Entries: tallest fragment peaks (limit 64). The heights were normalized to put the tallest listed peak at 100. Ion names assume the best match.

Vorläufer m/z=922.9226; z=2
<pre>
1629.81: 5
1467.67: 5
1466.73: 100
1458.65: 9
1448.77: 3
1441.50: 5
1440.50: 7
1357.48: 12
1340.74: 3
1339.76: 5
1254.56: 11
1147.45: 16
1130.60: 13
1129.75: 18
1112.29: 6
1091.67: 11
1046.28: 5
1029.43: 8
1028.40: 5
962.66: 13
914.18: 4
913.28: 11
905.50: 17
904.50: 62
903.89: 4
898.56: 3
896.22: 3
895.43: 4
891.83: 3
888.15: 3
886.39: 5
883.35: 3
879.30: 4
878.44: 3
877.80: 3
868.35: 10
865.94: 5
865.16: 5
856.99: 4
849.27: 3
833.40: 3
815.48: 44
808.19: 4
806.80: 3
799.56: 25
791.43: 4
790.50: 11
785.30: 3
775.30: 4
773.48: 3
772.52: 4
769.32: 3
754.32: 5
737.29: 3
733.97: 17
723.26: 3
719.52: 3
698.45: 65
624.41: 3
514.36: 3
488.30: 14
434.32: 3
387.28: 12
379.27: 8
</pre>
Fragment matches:
mz,ion
387.28,y3
488.30,y4
698.45,y6
799.56,y7
962.66,y8
1091.67,y9
1254.56,y10
1466.73,y12
733.97,y12++
1629.81,y13
815.48,y13++
865.94,y14++
379.27,b3
754.32,b6
883.35,b7
1046.28,b8
1147.45,b9
1357.48,b11
1458.65,b12
1448.77,y12-H2O
737.29,b6-NH3
1028.40,b8-H2O
1029.43,b8-NH3
1339.76,b11-H2O
1467.67,y12 iso1
Ranking:
1) NTYPDYEYTPITPDR (prob. 99%)
PTMs: none
Mass error: +2.3 ppm
Cleavages seen: 10 of 14
Precursor neutral mass: 1843.831 Da
Order not fixed by the main ion series: P4-D5, P10-I11, P13-R15

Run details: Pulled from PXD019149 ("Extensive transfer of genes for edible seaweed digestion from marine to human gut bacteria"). This one is from Bacteroides thetaiotaomicron. Recorded for this sample: strain: 3731. Proteolytic enzyme: trypsin. The peptides were measured on LTQ Orbitrap Classic. The fragment scans are low resolution (about ±0.5 m/z).